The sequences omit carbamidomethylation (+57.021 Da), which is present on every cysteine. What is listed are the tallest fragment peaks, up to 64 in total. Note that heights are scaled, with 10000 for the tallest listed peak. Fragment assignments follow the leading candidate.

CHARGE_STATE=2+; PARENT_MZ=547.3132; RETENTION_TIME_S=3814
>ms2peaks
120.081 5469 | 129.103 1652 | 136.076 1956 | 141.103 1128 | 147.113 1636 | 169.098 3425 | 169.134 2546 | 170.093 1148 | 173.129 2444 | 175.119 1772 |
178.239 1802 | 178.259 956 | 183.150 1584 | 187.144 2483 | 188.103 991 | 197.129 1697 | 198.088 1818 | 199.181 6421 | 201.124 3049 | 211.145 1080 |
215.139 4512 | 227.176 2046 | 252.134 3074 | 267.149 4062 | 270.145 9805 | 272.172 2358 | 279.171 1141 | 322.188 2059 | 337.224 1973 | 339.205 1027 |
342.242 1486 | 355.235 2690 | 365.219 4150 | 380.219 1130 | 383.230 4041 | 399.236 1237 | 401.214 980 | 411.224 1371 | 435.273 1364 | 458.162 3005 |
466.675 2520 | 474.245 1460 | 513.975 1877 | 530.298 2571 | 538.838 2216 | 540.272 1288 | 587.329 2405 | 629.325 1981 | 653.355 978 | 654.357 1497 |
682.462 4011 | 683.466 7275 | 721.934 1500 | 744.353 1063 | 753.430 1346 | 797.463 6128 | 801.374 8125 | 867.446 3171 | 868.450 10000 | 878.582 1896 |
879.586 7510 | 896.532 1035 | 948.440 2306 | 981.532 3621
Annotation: 147.113: y_1 | 411.224: y_3 | 540.272: y_4 | 653.355: y_5 | 867.446: y_7 | 227.176: b_2 | 129.103: y_1-H2O | 199.181: a_2 | 136.076: imm(Y)
Candidate peptides:
1. ILDVIETYK | 0.90
Share of listed intensity explained: 12% | Cleavages seen: 5 of 8 | From protein: Spore protein YkvP/CgeB glycosyl transferase-like domain-containing protein (Moth_0759, Q2RKG2) | Protein positions: 384-392 | Observed mass: 1092.612 Da
Probable co-eluting peptide: FFGDLDEPR, charge 2, m/z 548.26; its peaks: 175.119: y_1 | 272.172: y_2 | 401.214: y_3 | 629.325: y_5 | 744.353: y_6 | 801.374: y_7 | 948.440: y_8

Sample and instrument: Source species: Moorella thermoacetica ATCC 39073. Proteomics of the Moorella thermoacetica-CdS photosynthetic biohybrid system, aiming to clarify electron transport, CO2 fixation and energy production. Recorded for this sample: strain: ATCC 39073. Proteins were proteolysed with trypsin. Peptides were fragmented with HCD and the spectra were recorded on Orbitrap Fusion Lumos.